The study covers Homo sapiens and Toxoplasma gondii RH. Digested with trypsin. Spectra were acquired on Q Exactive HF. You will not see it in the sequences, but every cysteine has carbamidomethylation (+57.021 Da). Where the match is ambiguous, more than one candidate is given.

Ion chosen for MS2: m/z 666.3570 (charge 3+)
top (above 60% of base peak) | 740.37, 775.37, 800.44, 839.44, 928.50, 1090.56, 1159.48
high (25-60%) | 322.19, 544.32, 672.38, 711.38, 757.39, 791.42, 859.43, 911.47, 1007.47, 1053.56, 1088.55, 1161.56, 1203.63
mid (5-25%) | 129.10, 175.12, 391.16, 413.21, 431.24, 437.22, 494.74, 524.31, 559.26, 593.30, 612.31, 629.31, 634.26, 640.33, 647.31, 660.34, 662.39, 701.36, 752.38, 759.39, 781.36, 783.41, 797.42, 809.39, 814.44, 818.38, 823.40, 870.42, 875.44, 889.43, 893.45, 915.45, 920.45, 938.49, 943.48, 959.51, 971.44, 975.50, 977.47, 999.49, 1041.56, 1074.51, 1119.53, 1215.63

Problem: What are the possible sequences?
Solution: AAAAQAGAVASSLQQQLQQR
Match confidence: 99%

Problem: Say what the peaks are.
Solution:
m/z 928.50: y7
m/z 800.44: y6
m/z 911.47: y7-NH3
m/z 672.38: y5
m/z 544.32: y4
m/z 711.38: b9
m/z 783.41: y6-NH3
m/z 431.24: y3
m/z 612.31: b8
m/z 175.12: y1
m/z 413.21: b5
Apparently also in the isolation window: FENVVFSYPAR (2+), giving b3 391.16, y5 593.30, y6 740.37, b7 823.40, y7 839.44